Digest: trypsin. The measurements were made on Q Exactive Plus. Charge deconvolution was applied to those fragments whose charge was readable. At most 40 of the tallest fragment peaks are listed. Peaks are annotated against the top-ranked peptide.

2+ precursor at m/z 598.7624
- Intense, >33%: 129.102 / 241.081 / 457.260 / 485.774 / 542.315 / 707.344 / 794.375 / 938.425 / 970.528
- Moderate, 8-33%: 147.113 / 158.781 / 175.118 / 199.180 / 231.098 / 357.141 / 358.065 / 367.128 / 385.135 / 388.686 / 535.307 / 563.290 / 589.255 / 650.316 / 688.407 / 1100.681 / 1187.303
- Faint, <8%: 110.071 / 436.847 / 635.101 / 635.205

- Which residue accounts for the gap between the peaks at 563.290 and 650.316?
  Difference 87.026, in line with serine (S) (residue mass 87.032).

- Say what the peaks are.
  y1 +R (175.12) | y5 (563.29) | y6 +S (650.32) | y7 +G (707.34) | y8 +S (794.38) | y10 +GS (938.43) | y8-H2O++ (388.69) | b2-H2O (241.08) | b4-H2O (385.14) | a2 (231.10)

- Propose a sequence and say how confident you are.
  #1 EEGSSGSGPSFR	0.99

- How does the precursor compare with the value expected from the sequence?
  Calculation gives m/z 598.7625, hence an error of -0.2 ppm.